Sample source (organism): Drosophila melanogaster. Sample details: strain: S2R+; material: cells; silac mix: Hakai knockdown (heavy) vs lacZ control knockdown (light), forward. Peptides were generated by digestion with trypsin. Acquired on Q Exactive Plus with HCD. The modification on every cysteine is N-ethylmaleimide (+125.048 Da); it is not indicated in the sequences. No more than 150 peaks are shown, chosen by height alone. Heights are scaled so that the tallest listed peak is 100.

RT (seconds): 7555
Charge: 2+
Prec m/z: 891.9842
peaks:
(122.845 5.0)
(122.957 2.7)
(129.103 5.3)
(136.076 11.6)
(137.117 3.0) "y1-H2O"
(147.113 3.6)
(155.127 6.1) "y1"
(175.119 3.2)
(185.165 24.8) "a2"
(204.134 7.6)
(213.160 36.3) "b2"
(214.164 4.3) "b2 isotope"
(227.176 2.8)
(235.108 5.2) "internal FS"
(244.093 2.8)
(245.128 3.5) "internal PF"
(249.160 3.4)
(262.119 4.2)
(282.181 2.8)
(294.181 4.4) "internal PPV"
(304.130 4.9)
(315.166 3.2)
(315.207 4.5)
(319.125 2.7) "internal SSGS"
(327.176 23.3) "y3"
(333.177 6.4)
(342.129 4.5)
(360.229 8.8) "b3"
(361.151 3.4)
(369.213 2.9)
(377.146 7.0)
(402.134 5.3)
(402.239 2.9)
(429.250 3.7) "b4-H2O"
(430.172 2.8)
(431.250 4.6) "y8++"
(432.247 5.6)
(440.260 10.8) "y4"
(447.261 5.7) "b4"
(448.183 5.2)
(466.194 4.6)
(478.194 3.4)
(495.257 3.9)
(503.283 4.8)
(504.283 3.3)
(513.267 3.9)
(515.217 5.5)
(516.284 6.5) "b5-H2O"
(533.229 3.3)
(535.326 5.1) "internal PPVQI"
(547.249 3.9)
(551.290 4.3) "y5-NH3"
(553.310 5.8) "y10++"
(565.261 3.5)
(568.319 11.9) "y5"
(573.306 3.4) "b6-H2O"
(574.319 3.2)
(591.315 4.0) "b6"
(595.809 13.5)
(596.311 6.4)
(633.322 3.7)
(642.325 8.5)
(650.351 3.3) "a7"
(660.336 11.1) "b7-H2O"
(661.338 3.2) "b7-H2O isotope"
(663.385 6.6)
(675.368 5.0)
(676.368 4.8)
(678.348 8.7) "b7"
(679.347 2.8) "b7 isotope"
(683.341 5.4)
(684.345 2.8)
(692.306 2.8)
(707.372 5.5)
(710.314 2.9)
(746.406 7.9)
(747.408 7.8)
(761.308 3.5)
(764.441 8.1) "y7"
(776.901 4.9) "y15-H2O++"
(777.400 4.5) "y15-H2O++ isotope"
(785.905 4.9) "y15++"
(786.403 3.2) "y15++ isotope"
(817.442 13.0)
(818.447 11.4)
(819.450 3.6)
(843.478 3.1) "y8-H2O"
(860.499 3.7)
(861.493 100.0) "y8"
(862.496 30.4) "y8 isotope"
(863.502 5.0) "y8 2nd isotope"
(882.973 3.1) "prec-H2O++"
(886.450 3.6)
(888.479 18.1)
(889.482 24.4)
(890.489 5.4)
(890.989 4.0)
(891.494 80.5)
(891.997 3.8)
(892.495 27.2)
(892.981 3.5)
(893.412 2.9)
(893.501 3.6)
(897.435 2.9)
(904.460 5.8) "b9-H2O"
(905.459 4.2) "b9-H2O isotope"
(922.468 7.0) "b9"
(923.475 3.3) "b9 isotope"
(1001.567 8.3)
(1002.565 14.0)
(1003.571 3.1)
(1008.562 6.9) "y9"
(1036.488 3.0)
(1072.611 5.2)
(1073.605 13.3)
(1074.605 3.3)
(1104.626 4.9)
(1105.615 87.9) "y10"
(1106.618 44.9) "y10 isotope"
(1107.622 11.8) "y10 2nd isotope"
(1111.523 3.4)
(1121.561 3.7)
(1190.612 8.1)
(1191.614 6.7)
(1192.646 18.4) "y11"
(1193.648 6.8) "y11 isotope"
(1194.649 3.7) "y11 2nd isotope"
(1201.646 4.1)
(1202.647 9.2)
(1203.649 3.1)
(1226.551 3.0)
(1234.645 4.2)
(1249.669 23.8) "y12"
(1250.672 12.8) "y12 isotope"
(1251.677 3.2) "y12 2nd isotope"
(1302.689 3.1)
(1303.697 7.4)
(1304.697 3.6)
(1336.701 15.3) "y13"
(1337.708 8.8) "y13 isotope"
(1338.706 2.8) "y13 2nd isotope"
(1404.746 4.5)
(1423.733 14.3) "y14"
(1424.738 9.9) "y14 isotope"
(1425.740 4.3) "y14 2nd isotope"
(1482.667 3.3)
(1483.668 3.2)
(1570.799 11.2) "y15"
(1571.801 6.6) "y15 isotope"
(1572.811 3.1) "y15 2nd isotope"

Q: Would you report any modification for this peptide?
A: Yes, the peptide is modified: a heavy SILAC label on K17.

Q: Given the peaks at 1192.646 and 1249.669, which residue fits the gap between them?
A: The match is glycine (G): gap 57.023, residue mass 57.021.

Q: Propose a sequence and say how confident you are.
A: VIFSSGSPFPPVQIGDK(+8)
Probability: 99%
Alternatives: none

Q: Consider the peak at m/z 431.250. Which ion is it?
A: The peak at m/z 431.250 is the ion y8++, which here means the last 8 residues (PPVQIGDK), charge 2+.

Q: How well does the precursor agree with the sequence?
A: Calculated m/z 891.9794 implies an error of +5.3 ppm.